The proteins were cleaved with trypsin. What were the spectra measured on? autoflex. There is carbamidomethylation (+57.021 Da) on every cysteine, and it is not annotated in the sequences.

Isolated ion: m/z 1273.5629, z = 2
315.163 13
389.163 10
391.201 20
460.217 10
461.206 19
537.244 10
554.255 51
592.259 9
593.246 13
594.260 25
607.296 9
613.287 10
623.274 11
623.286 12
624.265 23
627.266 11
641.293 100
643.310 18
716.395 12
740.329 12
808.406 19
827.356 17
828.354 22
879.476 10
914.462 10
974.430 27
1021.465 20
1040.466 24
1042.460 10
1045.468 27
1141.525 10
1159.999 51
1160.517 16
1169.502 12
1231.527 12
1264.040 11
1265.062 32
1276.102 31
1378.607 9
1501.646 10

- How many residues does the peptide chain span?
  21 residues in total.

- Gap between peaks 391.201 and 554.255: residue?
  Measured gap 163.054 versus residue mass 163.063: a match to tyrosine (Y).

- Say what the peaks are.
  - y6, 740.33
- y7 +S, 827.36
- y8 +F, 974.43
- y9 +A, 1045.47
- y10 +W, 1231.53
- y11 +F, 1378.61
- y19^2, 1160.00
- b3 +NLY, 391.20
- b4 +Y, 554.26
- b5 +S, 641.29
- b12, 1501.65
- y4-H2O, 460.22
- y4-NH3, 461.21
- b4-NH3, 537.24
- b5-H2O, 623.29
- b5-NH3, 624.27
- b9-H2O, 1021.47
- prec-NH3^2, 1265.06

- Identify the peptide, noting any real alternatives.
  NLYYSPDSVEFWAFSFDEMAK, high, 99%

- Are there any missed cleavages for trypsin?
  None.

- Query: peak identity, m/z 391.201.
  m/z: 391.201 | Ion: b3 | Description: the first 3 residues (NLY), charge 1+

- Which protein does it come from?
  Gastric triacylglycerol lipase (LIPF, P07098), residues 127 to 147.

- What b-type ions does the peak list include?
  b3, b4, b5 and b12.